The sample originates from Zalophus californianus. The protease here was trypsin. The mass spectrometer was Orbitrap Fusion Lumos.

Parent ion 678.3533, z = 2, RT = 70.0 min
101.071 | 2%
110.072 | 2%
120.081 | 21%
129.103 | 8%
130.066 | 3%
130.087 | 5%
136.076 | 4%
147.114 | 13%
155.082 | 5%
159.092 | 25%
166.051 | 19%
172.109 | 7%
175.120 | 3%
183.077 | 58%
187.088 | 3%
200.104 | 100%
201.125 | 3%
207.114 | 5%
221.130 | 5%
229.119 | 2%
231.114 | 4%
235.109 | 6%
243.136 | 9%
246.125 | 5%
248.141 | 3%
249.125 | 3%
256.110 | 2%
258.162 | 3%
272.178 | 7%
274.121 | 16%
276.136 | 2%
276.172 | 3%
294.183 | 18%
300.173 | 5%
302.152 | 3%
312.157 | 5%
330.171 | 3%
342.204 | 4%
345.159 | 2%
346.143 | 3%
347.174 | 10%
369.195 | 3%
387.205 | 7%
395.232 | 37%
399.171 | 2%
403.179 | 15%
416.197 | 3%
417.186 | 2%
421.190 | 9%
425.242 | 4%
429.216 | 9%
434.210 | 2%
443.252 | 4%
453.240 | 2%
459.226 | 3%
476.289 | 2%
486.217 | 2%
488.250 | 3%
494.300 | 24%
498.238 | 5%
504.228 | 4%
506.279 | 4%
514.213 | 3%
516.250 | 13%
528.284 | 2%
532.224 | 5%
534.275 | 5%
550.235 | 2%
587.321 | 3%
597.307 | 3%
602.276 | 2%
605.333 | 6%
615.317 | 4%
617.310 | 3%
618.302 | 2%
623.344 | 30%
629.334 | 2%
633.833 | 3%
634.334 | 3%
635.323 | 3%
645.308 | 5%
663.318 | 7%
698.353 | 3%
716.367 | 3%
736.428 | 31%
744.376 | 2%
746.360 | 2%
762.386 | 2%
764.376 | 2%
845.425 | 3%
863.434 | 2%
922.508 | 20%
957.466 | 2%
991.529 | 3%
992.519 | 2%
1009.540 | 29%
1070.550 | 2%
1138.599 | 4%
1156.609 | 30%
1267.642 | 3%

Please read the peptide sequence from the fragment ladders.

At charge 2+, a precursor m/z of 678.3533 gives a neutral mass of 1354.692 Da.

y ladder from the C-terminus, baseline water + proton = 19.018:
y1 147.114: +128.096 = K
y2 294.183: +147.069 = F
y3 395.232: +101.049 = T
y4 494.300: +99.068 = V
y5 623.344: +129.044 = E
y6 736.428: +113.084 = L/I
y7 922.508: +186.080 = W
y8 1009.540: +87.032 = S
y9 1156.609: +147.069 = F
End of the y ladder to MH+: 199.09 = perhaps A + Q (order unknown)

b series, N-terminal residue first, counted from a proton (1.007):
b2 200.104: +199.097 = perhaps A + Q (order unknown)
b3 347.174: +147.070 = F
b4 434.210: +87.036 = S

Partial sequence: [199.097 Da]FSWLEVTFK. Any L could be I.

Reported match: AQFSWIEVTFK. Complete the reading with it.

- AQ: calculated 199.096, observed 199.097
The peptide's calculated mass is 1354.692 Da.

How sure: confident, 99%
Peak labels: 101.07 imm(Q), 120.08 imm(F), 129.10 y1-H2O, 130.09 y1-NH3, 147.11 y1, 159.09 imm(W), 172.11 a2, 183.08 b2-NH3, 200.10 b2, 201.13 int VT, 207.11 int FS-CO, 221.13 int TF-CO, 229.12 int EV, 231.11 int TF-H2O, 235.11 int FS, 243.14 int IE, 246.13 int SW-CO, 248.14 int QF-CO, 249.13 int TF, 256.11 int SW-H2O, 272.18 int WI-CO, 274.12 int SW, 276.14 int QF, 276.17 y2-H2O, 294.18 y2, 300.17 int WI, 342.20 int IEV, 347.17 b3, 369.20 int SWI-H2O, 387.21 int SWI, 395.23 y3, 403.18 int FSW-H2O, 416.20 b4-H2O, 421.19 int FSW, 429.22 int WIE, 434.21 b4, 443.25 int IEVT, 453.24 y7-NH3++, 476.29 y4-H2O, 494.30 y4, 516.25 int SWIE, 528.28 int WIEV, 534.28 int FSWI, 602.28 b5-H2O, 605.33 y5-H2O, 623.34 y5, 633.83 y10-H2O++, 634.33 y10-H2O++ isotope, 736.43 y6, 922.51 y7, 991.53 y8-H2O, 992.52 y8-NH3, 1009.54 y8, 1138.60 y9-H2O, 1156.61 y9, 1267.64 y10-NH3